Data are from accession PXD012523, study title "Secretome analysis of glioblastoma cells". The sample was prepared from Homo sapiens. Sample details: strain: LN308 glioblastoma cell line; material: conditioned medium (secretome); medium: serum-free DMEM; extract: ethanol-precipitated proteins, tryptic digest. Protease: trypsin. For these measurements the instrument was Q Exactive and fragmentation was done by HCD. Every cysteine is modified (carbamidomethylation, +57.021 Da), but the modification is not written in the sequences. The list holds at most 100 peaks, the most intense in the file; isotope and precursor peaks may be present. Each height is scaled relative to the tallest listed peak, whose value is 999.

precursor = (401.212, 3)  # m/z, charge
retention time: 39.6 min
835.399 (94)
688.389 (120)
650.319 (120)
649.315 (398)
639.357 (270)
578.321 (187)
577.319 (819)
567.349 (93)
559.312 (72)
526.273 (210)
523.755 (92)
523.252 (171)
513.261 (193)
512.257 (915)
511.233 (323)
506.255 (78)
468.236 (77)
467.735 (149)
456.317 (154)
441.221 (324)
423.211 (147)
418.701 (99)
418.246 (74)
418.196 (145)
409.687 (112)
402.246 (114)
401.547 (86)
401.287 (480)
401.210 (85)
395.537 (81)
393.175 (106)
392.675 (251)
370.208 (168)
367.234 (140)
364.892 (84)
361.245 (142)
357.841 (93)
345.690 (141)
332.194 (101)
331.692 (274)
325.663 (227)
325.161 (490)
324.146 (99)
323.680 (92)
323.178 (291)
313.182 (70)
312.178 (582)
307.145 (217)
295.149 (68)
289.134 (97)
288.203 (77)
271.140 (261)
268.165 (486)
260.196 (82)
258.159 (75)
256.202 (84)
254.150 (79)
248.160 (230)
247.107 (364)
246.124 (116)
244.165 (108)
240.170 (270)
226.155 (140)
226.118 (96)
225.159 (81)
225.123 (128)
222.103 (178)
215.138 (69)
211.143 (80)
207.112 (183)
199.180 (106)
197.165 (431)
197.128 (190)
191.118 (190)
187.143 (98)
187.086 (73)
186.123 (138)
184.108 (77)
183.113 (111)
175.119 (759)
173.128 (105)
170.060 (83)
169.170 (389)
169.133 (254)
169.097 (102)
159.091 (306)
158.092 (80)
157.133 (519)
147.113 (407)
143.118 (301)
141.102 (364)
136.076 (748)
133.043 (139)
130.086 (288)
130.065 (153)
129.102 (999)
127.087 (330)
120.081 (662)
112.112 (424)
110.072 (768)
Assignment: (+26)-IQVWHAEHR 0.90
Modifications: an acetaldehyde adduct on the N-terminus
Theoretical neutral mass: 1200.6152 Da
Intensity explained: 34%
Bonds covered: 7 of 8
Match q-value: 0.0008
Organism: Homo sapiens
What each peak is: 110.072 H immonium, 112.112 a1, 158.092 y1-NH3, 159.091 W immonium, 175.119 y1, 240.170 a2, 268.165 b2, 295.149 y2-NH3, 312.178 y2, 313.182 y2 isotope, 325.161 y5++, 325.663 y5++ isotope, 345.690 b5++, 367.234 b3, 395.537 precursor-NH3+++, 401.210 precursor+++, 401.547 precursor+++ isotope, 409.687 y6-NH3++, 423.211 y3-H2O, 441.221 y3, 467.735 y7++, 468.236 y7++ isotope, 512.257 y4, 513.261 y4 isotope, 523.252 y8-NH3++, 523.755 y8-NH3++ isotope, 649.315 y5, 650.319 y5 isotope, 835.399 y6